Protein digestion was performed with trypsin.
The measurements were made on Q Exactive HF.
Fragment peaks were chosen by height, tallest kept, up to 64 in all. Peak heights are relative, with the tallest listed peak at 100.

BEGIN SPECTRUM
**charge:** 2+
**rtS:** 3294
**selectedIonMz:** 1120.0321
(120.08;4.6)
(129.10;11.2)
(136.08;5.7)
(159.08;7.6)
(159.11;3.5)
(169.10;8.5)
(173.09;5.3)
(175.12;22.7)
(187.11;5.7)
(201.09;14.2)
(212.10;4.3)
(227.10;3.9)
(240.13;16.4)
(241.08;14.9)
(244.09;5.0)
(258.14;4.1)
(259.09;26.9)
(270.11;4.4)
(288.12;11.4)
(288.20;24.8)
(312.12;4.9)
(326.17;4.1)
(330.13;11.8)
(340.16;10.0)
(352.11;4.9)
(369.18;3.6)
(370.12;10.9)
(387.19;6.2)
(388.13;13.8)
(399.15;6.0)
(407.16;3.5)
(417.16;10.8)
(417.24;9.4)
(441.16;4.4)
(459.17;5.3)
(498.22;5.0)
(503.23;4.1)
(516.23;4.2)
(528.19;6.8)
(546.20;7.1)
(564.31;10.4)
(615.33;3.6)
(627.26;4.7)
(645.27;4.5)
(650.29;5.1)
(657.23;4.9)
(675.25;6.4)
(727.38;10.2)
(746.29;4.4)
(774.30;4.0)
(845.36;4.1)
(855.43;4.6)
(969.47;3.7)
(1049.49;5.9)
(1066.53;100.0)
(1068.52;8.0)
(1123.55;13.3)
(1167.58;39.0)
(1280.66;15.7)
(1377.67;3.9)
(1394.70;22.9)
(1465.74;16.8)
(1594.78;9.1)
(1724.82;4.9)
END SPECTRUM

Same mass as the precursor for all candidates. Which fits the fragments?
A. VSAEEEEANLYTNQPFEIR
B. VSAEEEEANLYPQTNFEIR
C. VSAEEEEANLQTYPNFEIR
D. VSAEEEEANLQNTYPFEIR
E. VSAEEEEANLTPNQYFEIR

Option E: VSAEEEEANLTPNQYFEIR. Matching the b and y ions to the spectrum gives 16 for A, 16 for B, 16 for C, 16 for D and 19 for E.

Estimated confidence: 0.99
Peaks accounted for: 120.08 imm F; 136.08 imm Y; 159.08 int. SA; 159.11 a2; 169.10 b2-H2O; 173.09 int. AE-CO; 175.12 y1; 187.11 b2; 201.09 int. AE; 212.10 int. PN; 240.13 b3-H2O; 241.08 int. EE-H2O; 258.14 b3; 259.09 int. EE; 270.11 int. SAE-H2O; 288.12 int. SAE; 288.20 y2; 312.12 int. AEE-H2O; 330.13 int. AEE; 369.18 b4-H2O; 370.12 int. EEE-H2O; 387.19 b4; 388.13 int. EEE; 417.16 int. SAEE; 417.24 y3; 459.17 int. AEEE; 498.22 b5-H2O; 503.23 int. PNQY; 516.23 b5; 564.31 y4; 627.26 b6-H2O; 645.27 b6; 650.29 int. PNQYF; 727.38 y5; 845.36 b8; 855.43 y6; 969.47 y7; 1049.49 y8-NH3; 1066.53 y8; 1167.58 y9; 1280.66 y10; 1377.67 y11-NH3; 1394.70 y11; 1465.74 y12; 1594.78 y13